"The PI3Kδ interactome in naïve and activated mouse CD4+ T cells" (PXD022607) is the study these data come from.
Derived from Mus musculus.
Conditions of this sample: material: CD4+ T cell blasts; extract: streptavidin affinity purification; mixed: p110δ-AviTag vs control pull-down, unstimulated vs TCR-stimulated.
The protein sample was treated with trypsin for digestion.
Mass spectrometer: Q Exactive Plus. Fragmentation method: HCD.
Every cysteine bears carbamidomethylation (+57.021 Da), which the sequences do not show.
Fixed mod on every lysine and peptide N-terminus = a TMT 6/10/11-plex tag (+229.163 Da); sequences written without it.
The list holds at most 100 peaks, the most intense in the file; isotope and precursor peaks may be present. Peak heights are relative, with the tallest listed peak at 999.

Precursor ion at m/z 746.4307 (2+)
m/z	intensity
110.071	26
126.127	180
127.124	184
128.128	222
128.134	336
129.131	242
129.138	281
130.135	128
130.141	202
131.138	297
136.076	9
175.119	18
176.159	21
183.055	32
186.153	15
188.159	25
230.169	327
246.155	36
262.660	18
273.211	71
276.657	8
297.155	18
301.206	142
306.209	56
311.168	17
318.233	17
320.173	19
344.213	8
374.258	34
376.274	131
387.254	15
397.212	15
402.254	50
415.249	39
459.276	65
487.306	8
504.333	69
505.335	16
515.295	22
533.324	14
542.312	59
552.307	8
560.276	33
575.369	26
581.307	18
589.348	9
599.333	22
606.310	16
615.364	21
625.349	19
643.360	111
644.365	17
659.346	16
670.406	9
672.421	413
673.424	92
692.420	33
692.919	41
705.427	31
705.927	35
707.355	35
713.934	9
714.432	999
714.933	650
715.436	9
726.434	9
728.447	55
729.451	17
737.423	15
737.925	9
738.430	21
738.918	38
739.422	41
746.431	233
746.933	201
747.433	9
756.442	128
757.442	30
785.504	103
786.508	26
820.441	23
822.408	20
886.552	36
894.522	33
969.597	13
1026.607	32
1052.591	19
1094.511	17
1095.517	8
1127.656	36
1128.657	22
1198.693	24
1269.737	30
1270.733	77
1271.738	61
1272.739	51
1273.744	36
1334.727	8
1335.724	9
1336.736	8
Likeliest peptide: ATGM(+15.99)TLPAQK
Probability: 99%
Could also be: -
Calculated monoisotopic mass: 1490.8532 Da
Precursor mass error: -4.3 ppm
Species: Mus musculus
Precursor neutral mass: 1490.847 Da
Fragment assignments:
126.127: reporter ion
127.124: reporter ion
128.128: reporter ion
128.134: reporter ion
129.131: reporter ion
129.138: reporter ion
130.135: reporter ion
130.141: reporter ion
131.138: reporter ion
230.169: intact tag
273.211: a1
297.155: int PAQ
301.206: b1
374.258: a2
376.274: y1
402.254: b2
459.276: b3
487.306: y2-NH3
504.333: y2
505.335: y2 13C
542.312: b4-CH4SO
575.369: y3
606.310: b4
643.360: b5-CH4SO
644.365: b5-CH4SO 13C
672.421: y4
673.424: y4 13C
707.355: b5
714.432: precursor-CH4SO++
714.933: precursor-CH4SO++ 13C
715.436: precursor-CH4SO++ 13C2
737.423: precursor-H2O++
737.925: precursor-H2O++ 13C
746.431: precursor++
746.933: precursor++ 13C
747.433: precursor++ 13C2
756.442: b6-CH4SO
757.442: b6-CH4SO 13C
785.504: y5
786.508: y5 13C
820.441: b6
886.552: y6
1026.607: y8-CH4SO
1052.591: b9-CH4SO
1127.656: y9-CH4SO
1128.657: y9-CH4SO 13C